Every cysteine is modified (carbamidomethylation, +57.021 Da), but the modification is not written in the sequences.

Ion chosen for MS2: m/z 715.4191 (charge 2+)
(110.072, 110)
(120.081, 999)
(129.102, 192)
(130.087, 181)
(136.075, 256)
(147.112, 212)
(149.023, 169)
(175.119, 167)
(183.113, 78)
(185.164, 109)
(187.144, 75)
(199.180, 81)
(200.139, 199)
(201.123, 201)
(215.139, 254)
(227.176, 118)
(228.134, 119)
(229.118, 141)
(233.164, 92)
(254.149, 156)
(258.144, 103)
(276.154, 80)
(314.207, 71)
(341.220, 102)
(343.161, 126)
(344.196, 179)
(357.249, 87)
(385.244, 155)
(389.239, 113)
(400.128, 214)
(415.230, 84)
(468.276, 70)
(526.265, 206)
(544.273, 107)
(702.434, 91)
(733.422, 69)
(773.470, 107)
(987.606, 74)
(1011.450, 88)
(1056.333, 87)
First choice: [Gln->pyro-Glu]-QAFITLASLIIEK
Certainty: 99%
Modified residues: cyclisation to pyroglutamate on the N-terminus
Chemical formula: C68H112N14O19
Calculated monoisotopic mass: 1428.8228 Da
Precursor mass error: +0.6 ppm
Intensity explained: 44%
Measured neutral mass: 1428.824 Da
Assigned peaks: [(120.08, "Imm-F"), (129.10, "y1-18"), (130.09, "y1-17"), (147.11, "y1"), (258.14, "y2-18"), (276.15, "y2"), (314.21, "int(SLI)"), (385.24, "int(LASL)"), (389.24, "y3"), (526.27, "b5-18"), (544.27, "b5"), (702.43, "y6"), (773.47, "y7"), (987.61, "y9")]

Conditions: Origin (species): Schistosoma mansoni. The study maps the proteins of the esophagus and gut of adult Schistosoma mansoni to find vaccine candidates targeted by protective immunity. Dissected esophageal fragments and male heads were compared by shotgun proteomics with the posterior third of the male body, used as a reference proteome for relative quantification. Recorded for this sample: material: male head; time: adult, 45 days after mouse infection; sex: male. The digest was prepared with trypsin.